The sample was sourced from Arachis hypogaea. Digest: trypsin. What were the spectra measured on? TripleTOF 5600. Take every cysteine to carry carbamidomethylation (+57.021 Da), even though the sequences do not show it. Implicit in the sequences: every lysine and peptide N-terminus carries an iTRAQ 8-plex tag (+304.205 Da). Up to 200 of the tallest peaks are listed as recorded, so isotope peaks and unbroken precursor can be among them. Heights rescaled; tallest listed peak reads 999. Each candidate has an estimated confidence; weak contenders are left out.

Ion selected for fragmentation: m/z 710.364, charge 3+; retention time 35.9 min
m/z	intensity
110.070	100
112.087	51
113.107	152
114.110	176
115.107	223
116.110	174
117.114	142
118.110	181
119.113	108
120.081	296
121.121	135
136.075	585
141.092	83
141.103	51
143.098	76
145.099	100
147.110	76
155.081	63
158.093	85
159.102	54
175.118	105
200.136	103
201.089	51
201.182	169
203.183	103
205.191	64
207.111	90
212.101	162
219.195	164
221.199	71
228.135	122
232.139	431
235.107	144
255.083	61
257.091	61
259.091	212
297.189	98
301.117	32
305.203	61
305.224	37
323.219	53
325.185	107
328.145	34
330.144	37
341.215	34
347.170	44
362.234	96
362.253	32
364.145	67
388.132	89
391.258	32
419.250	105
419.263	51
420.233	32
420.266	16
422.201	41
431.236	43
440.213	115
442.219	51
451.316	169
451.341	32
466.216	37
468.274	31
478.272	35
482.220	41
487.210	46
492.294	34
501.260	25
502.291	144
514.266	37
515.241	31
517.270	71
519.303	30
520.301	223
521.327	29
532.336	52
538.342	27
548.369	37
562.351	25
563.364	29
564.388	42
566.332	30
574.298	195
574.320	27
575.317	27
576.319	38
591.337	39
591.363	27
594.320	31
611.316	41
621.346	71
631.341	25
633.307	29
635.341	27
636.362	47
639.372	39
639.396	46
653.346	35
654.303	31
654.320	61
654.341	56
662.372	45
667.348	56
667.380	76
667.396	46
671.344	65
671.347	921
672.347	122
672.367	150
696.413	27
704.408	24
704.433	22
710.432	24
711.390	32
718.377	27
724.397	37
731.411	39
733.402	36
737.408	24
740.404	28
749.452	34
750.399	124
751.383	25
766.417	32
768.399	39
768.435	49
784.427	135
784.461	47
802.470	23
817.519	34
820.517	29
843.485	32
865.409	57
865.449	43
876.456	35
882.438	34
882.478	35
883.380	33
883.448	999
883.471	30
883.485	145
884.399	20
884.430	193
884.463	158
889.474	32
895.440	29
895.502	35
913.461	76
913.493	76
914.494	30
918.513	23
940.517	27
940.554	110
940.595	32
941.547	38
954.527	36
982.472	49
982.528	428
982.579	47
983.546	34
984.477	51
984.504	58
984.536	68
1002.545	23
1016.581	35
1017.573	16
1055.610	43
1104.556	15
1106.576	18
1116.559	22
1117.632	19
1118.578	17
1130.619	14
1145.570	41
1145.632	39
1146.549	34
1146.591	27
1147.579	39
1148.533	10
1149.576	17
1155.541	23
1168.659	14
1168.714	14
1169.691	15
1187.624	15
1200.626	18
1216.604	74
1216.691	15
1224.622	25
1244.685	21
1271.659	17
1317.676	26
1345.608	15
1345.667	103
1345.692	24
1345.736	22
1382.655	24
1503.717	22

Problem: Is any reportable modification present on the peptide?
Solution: Nope.

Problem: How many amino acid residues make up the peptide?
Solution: 18 residues in total.

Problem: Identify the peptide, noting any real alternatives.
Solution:
1) GGTFTDVYAEIPGGLDGR | 0.99

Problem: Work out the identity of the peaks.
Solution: 175.118 -> y1 +R, 232.139 -> y2 +G, 347.170 -> y3 +D, 517.270 -> y5 +GL, 574.298 -> y6 +G, 671.347 -> y7 +P, 784.427 -> y8 +I, 913.461 -> y9 +E, 984.504 -> y10 +A, 1147.579 -> y11 +Y, 884.430 -> y17^2, 362.234 -> b1 +G, 419.250 -> b2 +G, 520.301 -> b3 +T, 667.380 -> b4 +F, 768.435 -> b5 +T, 883.448 -> b6 +D, 982.528 -> b7 +V, 1145.570 -> b8 +Y, 1216.604 -> b9 +A, 1345.667 -> b10 +E, 158.093 -> y1-NH3, 330.144 -> y3-NH3, 653.346 -> y7-H2O, 654.320 -> y7-NH3, 766.417 -> y8-H2O, 502.291 -> b3-H2O, 750.399 -> b5-H2O, 865.449 -> b6-H2O, 391.258 -> a2, 639.372 -> a4, 155.081 -> internal PG, 201.089 -> internal AE, 207.111 -> internal YA-CO, 212.101 -> internal PGG, 228.135 -> internal GGL, 235.107 -> internal YA, 325.185 -> internal IPGG, 440.213 -> internal PGGLD, 112.087 -> imm. R-NH3, 136.075 -> imm. Y, 113.107 -> reporter, 114.110 -> reporter, 115.107 -> reporter, 116.110 -> reporter, 117.114 -> reporter, 118.110 -> reporter, 119.113 -> reporter, 121.121 -> reporter, 672.347 -> y7 13C

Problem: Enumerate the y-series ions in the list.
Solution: y1, y2, y3, y5, y6, y7, y8, y9, y10, y11 and y17.